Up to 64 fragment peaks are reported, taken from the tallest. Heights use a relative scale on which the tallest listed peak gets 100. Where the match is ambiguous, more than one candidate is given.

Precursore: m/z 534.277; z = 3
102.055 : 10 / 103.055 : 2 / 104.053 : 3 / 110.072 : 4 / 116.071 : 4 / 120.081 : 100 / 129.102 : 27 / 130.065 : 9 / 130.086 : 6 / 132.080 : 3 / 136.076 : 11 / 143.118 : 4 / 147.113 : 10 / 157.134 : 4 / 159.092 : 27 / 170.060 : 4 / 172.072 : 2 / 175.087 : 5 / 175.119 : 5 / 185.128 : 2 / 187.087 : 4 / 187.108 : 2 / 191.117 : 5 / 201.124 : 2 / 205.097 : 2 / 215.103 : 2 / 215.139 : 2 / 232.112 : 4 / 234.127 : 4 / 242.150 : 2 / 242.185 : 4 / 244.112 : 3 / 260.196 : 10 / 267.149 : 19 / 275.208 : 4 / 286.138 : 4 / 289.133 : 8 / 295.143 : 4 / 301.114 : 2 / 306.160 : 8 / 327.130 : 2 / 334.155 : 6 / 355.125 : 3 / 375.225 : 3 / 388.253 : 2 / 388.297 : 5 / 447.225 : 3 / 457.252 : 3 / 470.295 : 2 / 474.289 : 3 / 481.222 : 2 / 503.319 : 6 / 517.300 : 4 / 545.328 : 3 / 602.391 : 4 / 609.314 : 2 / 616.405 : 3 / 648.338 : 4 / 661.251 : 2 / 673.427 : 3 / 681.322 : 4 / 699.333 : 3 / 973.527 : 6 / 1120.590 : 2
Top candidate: not identified
Measured neutral mass: 1599.809 Da

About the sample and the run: organism=Neurospora crassa. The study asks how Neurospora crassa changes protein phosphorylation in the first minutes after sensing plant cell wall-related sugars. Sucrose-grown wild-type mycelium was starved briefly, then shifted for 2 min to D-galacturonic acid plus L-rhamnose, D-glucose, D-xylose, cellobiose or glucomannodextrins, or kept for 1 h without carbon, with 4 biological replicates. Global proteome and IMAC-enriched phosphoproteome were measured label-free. Experimental condition: strain: FGSC 2489; genotype: wild type; medium: Vogel's salts, pre-grown on 2% sucrose; treatment: glucomannodextrins; dose: 2 mM; time: 2 minute. Digestion protease: trypsin. Spectra were acquired on Q Exactive.